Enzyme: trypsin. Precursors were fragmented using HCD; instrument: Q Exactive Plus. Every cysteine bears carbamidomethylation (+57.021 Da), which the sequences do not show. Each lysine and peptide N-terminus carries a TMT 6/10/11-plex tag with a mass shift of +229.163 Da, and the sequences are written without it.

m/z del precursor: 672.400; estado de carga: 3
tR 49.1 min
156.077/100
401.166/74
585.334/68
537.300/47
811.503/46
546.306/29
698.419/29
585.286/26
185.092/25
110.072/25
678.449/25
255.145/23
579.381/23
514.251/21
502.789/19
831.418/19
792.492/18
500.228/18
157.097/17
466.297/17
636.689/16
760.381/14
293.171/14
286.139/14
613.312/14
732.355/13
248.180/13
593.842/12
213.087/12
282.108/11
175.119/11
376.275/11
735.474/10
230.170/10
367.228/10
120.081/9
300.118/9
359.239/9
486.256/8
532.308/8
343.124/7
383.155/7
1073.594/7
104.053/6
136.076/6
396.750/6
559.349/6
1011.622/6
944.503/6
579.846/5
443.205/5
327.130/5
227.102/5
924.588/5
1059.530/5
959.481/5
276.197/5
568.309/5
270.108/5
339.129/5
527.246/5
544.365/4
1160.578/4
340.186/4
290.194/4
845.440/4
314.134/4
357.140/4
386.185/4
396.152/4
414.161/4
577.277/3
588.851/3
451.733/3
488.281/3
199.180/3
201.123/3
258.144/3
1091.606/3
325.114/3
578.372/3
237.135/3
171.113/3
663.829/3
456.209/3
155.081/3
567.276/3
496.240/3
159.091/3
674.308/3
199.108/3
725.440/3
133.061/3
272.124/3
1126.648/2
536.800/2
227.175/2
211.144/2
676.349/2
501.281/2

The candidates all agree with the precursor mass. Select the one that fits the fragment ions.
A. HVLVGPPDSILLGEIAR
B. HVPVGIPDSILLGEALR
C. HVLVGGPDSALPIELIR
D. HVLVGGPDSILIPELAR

The answer is HVLVGGPDSILIPELAR, option D. b and y ions with a match: 9 for A, 5 for B, 15 for C and 21 for D.

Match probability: 99%
Fragment matches:
y1: 175.119
y3: 359.239
y4: 488.281
y5: 585.334
y5++: 293.171
y6: 698.419
y7: 811.503
y8: 924.588
y9: 1011.622
y10: 1126.648
b1: 367.228
b2: 466.297
b3: 579.381
b3++: 290.194
b4: 678.449
b5: 735.474
b6: 792.492
b6++: 396.750
b8++: 502.789
b9: 1091.606
b9++: 546.306
y5-NH3: 568.309
b9-H2O: 1073.594
b9-H2O++: 537.300
b10-H2O++: 593.842
int. GPD: 270.108
int. PDS-H2O: 282.108
int. PDS: 300.118
int. GGPD: 327.130
int. IPE: 340.186
int. GPDS: 357.140
imm H: 110.072
whole tag: 230.170